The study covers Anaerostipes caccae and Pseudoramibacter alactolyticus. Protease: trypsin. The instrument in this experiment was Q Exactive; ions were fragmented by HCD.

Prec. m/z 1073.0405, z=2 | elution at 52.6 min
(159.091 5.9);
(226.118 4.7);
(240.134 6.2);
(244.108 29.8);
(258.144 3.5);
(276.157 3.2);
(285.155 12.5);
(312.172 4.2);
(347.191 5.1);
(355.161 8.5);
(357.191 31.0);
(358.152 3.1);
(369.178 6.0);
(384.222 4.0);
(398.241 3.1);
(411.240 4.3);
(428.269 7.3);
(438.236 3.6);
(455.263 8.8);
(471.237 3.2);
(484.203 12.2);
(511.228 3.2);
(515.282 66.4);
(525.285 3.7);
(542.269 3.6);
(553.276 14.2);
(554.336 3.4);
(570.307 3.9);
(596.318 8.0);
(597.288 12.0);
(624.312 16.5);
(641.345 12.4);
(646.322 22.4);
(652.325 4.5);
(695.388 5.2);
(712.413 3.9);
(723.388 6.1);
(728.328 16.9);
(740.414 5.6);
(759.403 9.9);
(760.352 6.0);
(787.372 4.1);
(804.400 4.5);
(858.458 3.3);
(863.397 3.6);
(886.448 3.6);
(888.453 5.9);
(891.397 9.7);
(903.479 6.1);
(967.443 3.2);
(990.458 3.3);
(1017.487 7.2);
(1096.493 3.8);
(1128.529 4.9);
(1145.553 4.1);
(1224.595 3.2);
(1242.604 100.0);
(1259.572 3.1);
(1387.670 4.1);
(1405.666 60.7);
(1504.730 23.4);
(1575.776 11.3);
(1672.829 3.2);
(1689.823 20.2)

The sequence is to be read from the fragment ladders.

The precursor at m/z 1073.0405, charge 2+, has a neutral mass of 2144.066 Da.

The y series is read from the C-terminus and starts from water plus a proton (19.018):
y2 276.157: +257.139 = tentatively E + K, or R + T, order unknown
y3 347.191: +71.034 = A
y5 515.282: +168.091 = tentatively A + P, order unknown
y6 646.322: +131.040 = M
y7 759.403: +113.081 = L/I
y8 888.453: +129.050 = E
y9 1017.487: +129.034 = E
y10 1145.553: +128.066 = Q
y11 1242.604: +97.051 = P
y12 1405.666: +163.062 = Y
y13 1504.730: +99.064 = V
y14 1575.776: +71.046 = A
y15 1689.823: +114.047 = N
Gap from the last y ion to MH+: 455.25 = unidentified residues

b ladder as read from the N-terminus, with a proton (1.007) as the base:
b2 244.108: +243.101 = tentatively D + Q, or E + N, or G + W, order unknown
b3 357.191: +113.083 = L/I
b5 570.307: +213.116 = tentatively G + R, or N + V, order unknown
b6 641.345: +71.038 = A
b7 740.414: +99.069 = V
b8 903.479: +163.065 = Y

b 357.191 plus y 1689.823 differs from the neutral mass plus two protons by 99.07 = V

Putting the steps together: [gap 243.101]LVNAVYPQEELM[gap 168.091]A[gap 257.139]. This is not a full sequence. Each L may be isoleucine.

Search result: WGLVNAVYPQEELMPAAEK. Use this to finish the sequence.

- WG: calculated 243.101, observed 243.101
- PA: calculated 168.090, observed 168.091
- EK: calculated 257.138, observed 257.139
Total: 2144.061 Da calculated, 2144.066 Da from the precursor.

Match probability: 0.99
Ions assigned: 276.16: y2; 347.19: y3; 515.28: y5; 646.32: y6; 759.40: y7; 888.45: y8; 1017.49: y9; 1145.55: y10; 1242.60: y11; 1405.67: y12; 1504.73: y13; 1575.78: y14; 1689.82: y15; 244.11: b2; 357.19: b3; 570.31: b5; 641.35: b6; 740.41: b7; 903.48: b8; 258.14: y2-H2O; 1128.53: y10-NH3; 1224.60: y11-H2O; 1387.67: y12-H2O; 553.28: b5-NH3; 624.31: b6-NH3; 723.39: b7-NH3; 886.45: b8-NH3; 712.41: a7; 226.12: int. PQ; 240.13: int. PAA; 285.16: int. VNA; 355.16: int. PQE; 369.18: int. PAAE; 384.22: int. GLVN; 398.24: int. LVNA; 484.20: int. PQEE; 597.29: int. PQEEL; 728.33: int. PQEELM; 159.09: immonium W